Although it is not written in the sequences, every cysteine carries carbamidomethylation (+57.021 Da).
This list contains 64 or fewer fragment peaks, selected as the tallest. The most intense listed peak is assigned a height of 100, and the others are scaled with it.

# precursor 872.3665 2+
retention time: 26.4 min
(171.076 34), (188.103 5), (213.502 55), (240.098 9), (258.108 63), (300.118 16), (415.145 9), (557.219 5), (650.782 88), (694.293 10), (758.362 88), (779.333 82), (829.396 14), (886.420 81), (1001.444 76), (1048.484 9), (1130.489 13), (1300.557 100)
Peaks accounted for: 1001.444: y9; 240.098: b3 +[Gln->pyro-Glu]-QGA; 779.333: y14-H2O++; 258.108: internal GAE
Interpretation: [Gln->pyro-Glu]-QGAENM[Oxidation]IQMYSNGSSK, 0.55 or [Gln->pyro-Glu]-QGAENMIQM[Oxidation]YSNGSSK, 0.05
Same sequence; the site is what is uncertain.
Observed mass: 1742.718 Da

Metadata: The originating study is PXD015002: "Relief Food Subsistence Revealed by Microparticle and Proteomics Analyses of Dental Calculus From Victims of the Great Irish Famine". Sample origin: Homo sapiens. Sample conditions: material: dental calculus (archaeological). The proteins underwent trypsin digestion. Data were collected on Q Exactive.